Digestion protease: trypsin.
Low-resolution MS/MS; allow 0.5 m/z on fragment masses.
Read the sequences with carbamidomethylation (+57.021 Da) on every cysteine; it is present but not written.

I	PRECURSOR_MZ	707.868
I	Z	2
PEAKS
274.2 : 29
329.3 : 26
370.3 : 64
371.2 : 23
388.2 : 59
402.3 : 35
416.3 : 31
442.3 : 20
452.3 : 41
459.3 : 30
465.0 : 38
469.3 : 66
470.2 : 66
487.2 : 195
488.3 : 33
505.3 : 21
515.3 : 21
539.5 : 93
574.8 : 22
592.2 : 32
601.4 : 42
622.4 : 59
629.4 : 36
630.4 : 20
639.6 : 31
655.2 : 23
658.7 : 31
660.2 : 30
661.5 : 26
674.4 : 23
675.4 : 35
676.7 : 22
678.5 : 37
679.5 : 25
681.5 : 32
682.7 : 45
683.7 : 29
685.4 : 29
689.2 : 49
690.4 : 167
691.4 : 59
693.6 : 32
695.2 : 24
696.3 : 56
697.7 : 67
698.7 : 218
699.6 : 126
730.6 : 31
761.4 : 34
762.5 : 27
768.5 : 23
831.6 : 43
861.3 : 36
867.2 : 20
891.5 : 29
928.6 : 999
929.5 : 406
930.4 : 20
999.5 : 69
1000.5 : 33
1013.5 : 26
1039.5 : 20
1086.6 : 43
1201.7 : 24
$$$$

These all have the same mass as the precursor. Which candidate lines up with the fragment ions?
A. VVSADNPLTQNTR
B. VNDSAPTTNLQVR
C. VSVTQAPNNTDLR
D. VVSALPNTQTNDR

B, that is, VNDSAPTTNLQVR.

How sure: 0.99
Marked peaks: 274.2 = y2 | 329.3 = b3 | 388.2 = a4 | 402.3 = y3 | 459.3 = a5 | 469.3 = b5-H2O | 470.2 = b5-NH3 | 487.2 = b5 | 488.3 = b5 M+1 | 515.3 = y4 | 629.4 = y5 | 685.4 = b7 | 698.7 = parent-H2O^2 | 768.5 = b8-H2O | 831.6 = y7 | 928.6 = y8 | 929.5 = y8 M+1 | 999.5 = y9 | 1000.5 = y9 M+1 | 1013.5 = b10 | 1086.6 = y10 | 1201.7 = y11